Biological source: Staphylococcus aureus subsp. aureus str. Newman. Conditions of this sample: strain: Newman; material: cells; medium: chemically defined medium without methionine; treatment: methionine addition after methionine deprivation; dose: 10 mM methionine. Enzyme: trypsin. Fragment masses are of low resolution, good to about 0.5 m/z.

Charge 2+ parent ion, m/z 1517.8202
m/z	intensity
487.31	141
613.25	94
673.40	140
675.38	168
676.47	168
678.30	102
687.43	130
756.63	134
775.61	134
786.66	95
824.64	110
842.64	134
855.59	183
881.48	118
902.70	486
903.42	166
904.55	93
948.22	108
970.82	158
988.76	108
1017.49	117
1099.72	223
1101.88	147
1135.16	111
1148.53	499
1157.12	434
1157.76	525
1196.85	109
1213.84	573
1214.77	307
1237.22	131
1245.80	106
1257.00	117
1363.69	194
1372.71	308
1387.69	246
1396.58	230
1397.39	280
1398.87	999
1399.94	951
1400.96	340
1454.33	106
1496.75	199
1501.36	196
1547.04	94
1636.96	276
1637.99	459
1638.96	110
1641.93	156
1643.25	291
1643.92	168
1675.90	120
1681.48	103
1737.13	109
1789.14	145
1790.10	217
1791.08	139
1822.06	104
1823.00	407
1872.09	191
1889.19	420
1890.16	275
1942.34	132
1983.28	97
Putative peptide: YEVMSIPTLIVFKDGQPVDKVVGFQPK
ID confidence: very likely
Modifications: none
Chemical formula: C142H224N32O39S
Fragment annotation:
675.38 y6
756.63 y7-H2O
902.70 y8
903.42 b8-H2O
904.55 b8-H2O isotope
1017.49 y9
1157.12 y21^2+
1196.85 y11-NH3
1213.84 y11
1214.77 y11 isotope
1257.00 y23^2+
1396.58 b25^2+
1398.87 y13
1399.94 y13 isotope
1636.96 b14
1641.93 y15
1675.90 b15-H2O
1789.14 y16
1822.06 b16
1983.28 y18-H2O